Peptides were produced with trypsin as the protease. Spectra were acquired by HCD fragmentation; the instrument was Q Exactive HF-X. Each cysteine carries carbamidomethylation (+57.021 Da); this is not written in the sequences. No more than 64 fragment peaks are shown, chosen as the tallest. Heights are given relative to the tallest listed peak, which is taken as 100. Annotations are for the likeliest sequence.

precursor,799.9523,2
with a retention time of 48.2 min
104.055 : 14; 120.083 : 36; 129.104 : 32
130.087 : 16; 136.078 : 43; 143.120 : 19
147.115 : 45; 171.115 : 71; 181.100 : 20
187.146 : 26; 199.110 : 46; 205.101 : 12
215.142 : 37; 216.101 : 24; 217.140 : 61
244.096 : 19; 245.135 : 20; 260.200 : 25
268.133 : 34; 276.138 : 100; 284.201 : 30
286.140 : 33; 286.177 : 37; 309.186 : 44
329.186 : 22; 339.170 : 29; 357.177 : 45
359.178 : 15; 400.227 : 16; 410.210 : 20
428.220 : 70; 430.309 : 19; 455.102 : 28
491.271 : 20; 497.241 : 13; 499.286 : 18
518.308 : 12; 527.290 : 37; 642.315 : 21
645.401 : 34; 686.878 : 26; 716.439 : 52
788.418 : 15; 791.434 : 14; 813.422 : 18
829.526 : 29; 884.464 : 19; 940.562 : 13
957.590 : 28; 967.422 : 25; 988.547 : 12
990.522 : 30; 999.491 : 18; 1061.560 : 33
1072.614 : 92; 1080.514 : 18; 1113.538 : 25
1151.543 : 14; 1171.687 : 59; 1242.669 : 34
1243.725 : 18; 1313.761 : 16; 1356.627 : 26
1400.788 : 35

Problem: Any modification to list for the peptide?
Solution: Negative.

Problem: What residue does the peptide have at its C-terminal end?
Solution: K, lysine.

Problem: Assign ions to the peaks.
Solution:
147.115,y1 +K
260.200,y2 +I
430.309,y4 +GI
645.401,y6 +SQ
716.439,y7 +A
829.526,y8 +L
957.590,y9 +Q
1072.614,y10 +D
1171.687,y11 +V
1313.761,y13 +AA
1400.788,y14 +S
199.110,b2 +PT
286.140,b3 +S
428.220,b5 +AA
527.290,b6 +V
642.315,b7 +D
129.104,y1-H2O
130.087,y1-NH3
940.562,y9-NH3
181.100,b2-H2O
268.133,b3-H2O
339.170,b4-H2O
410.210,b5-H2O
171.115,a2
400.227,a5
791.434,prec-NH3++
216.101,int(SQ)
244.096,int(DQ)
284.201,int(GII)
329.186,int(SAAV)

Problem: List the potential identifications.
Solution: PTSAAVDQLASQGIIK
How sure: 99%

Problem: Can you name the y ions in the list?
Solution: y1, y2, y4, y6, y7, y8, y9, y10, y11, y13 and y14.

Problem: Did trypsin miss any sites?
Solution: Count: 0.